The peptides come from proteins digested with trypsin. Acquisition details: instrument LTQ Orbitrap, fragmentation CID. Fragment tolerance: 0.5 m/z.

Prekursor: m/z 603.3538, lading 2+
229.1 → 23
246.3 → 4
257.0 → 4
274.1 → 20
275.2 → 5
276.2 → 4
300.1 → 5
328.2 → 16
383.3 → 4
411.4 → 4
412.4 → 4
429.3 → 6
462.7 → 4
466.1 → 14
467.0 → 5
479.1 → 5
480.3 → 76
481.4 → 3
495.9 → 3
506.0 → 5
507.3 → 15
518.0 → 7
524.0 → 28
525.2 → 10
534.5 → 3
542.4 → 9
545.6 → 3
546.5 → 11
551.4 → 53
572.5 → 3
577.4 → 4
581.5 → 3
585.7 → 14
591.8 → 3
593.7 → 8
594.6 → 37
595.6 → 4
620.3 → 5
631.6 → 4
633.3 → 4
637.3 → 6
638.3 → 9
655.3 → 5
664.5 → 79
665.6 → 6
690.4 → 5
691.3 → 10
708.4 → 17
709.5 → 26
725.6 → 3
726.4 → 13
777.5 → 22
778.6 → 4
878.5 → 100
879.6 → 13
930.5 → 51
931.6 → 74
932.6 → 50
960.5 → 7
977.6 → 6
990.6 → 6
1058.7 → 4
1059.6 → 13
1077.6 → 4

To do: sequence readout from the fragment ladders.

For the precursor at m/z 603.3538 in charge state 2+, the neutral mass is 1204.693 Da.

Starting from water plus a proton (19.018), the y series reads from the C-terminus:
y2 246.3: +227.3 = a mass that would fit A + R, or K/Q + V, or L/I + N
y3 383.3: +137.0 = H
y4 480.3: +97.0 = P
y5 551.4: +71.1 = A
y6 664.5: +113.1 = L/I
y7 777.5: +113.0 = L/I
y8 878.5: +101.0 = T
y9 977.6: +99.1 = V
Intact peptide (MH+) less the final y ion: 228.1 = a mass that would fit D + L/I, or E + V, or M + P, or N + N

For the b series, read from the N-terminus and start from a proton (1.007):
b? 229.1: +228.1 = a mass that would fit D + L/I, or E + V, or M + P, or N + N
b? 328.2: +99.1 = V
b? 429.3: +101.1 = T
b? 542.4: +113.1 = L/I
b? 655.3: +112.9 = L/I
b? 726.4: +71.1 = A
b? 960.5: +234.1 = a mass that would fit A + Y, or F + S, or H + P, or M(+15.99) + S
b? 1059.6: +99.1 = V
From the final b ion to the whole peptide (MH+ minus water): 128.1 = K/Q

Partial sequence: <228.1>VTLLAPHV(K/Q). Each L may be isoleucine.

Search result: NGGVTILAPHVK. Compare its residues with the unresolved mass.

NGG weighs 228.086, for the gap of 228.1.
Peptide mass: 1204.693 Da (calculated).

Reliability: almost certain, 99%
Marked peaks:
m/z 229.1: b3
m/z 246.3: y2
m/z 300.1: a4
m/z 328.2: b4
m/z 383.3: y3
m/z 411.4: b5-H2O
m/z 429.3: b5
m/z 480.3: y4
m/z 481.4: y4 M+1
m/z 518.0: y10^2
m/z 542.4: b6
m/z 546.5: y11^2
m/z 551.4: y5
m/z 594.6: parent-H2O^2
m/z 637.3: b7-H2O
m/z 638.3: b7-NH3
m/z 655.3: b7
m/z 664.5: y6
m/z 665.6: y6 M+1
m/z 708.4: b8-H2O
m/z 709.5: b8-NH3
m/z 726.4: b8
m/z 777.5: y7
m/z 778.6: y7 M+1
m/z 878.5: y8
m/z 879.6: y8 M+1
m/z 960.5: b10
m/z 977.6: y9
m/z 1059.6: b11